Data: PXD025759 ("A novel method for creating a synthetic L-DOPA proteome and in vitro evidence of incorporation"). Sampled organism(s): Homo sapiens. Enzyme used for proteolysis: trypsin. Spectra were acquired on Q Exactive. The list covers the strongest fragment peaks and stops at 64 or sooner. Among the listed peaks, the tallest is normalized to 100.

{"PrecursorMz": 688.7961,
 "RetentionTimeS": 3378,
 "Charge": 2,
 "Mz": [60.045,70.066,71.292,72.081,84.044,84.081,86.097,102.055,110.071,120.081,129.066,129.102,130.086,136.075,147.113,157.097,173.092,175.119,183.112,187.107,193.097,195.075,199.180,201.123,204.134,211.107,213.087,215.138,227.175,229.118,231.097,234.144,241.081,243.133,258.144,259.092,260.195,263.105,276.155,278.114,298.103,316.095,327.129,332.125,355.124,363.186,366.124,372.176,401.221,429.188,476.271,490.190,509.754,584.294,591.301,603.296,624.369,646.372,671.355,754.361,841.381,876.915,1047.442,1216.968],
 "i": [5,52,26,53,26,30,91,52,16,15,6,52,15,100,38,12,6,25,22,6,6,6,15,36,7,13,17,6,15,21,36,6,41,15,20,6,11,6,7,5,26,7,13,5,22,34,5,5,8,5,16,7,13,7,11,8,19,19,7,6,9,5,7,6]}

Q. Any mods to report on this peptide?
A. No, nothing to report.

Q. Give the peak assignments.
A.
- y1, 147.113
- y2, 276.155
- y3, 363.186
- y4, 476.271
- y5, 591.301
- y6, 754.361
- b2, 259.092
- y1-H2O, 129.102
- y1-NH3, 130.086
- y2-H2O, 258.144
- b2-H2O, 241.081
- b3-H2O, 298.103
- b4-H2O, 355.124
- a1, 102.055
- a2, 231.097
- internal-IS-H2O, 183.112
- internal-IS, 201.123
- internal-DI, 229.118
- internal-GGY, 278.114
- immonium S, 60.045
- immonium E-H2O, 84.044
- immonium K-NH3, 84.081
- immonium L/I, 86.097
- immonium Y, 136.075

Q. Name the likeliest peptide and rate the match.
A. {"EEGGYSYDISEK": "99%"}

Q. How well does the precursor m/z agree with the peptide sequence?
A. The calculated m/z is 688.7963, so the error is -0.2 ppm.

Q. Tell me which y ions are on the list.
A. y1, y2, y3, y4, y5 and y6.

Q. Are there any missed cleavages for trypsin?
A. Zero.

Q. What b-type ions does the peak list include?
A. b2.